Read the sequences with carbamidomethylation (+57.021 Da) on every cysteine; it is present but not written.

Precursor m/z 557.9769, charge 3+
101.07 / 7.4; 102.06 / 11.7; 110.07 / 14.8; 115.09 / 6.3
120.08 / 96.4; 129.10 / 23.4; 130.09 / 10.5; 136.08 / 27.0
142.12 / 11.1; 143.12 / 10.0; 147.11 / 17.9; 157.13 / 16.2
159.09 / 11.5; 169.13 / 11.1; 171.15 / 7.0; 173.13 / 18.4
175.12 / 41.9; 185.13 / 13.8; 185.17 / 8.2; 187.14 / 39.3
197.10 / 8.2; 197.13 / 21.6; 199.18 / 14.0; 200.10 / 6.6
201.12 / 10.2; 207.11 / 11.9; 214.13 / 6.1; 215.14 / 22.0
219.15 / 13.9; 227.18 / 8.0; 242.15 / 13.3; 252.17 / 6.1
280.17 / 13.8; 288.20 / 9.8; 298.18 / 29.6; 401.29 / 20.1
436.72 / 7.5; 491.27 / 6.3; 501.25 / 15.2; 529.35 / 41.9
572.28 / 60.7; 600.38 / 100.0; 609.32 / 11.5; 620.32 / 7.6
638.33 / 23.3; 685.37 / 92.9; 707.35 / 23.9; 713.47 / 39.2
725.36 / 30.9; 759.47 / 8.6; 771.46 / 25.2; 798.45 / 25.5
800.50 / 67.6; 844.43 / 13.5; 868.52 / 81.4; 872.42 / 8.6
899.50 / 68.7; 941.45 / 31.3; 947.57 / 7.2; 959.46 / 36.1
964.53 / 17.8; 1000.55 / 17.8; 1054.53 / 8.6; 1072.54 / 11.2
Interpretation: GRPPTESFSLAQILR [firm]
PTMs: none
Formula: C74H122N22O22
Theoretical neutral mass: 1670.9104 Da
Intensity explained: 51%
Organism: Trypanosoma brucei
Neutral mass: 1670.909 Da
Order not shown by the fragments: G1-R2, P3-E6
What each peak is: 101.07 [imm(Q)], 102.06 [imm(E)], 120.08 [imm(F)], 157.13 [internal LA-CO], 173.13 [internal SL-CO], 175.12 [y1], 185.13 [internal LA], 197.10 [b2-NH3], 199.18 [internal IL-CO], 200.10 [internal AQ], 201.12 [internal SL], 214.13 [b2], 227.18 [internal IL], 242.15 [internal QI], 288.20 [y2], 401.29 [y3], 436.72 [b8^2+], 491.27 [b5-H2O], 529.35 [y4], 600.38 [y5], 620.32 [b6-H2O], 638.33 [b6], 707.35 [b7-H2O], 713.47 [y6], 725.36 [b7], 800.50 [y7], 844.43 [a8], 872.42 [b8], 941.45 [b9-H2O], 947.57 [y8], 959.46 [b9], 1054.53 [b10-H2O], 1072.54 [b10]

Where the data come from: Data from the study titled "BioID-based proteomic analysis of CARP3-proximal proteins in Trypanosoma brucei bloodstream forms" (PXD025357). Species: Trypanosoma brucei. Experimental condition: material: cells; time: bloodstream form. The enzyme used for digestion was trypsin. MS used: Q Exactive. Peaks come from MaxQuant's processed lists, in which most multiply charged fragments are given as 1+.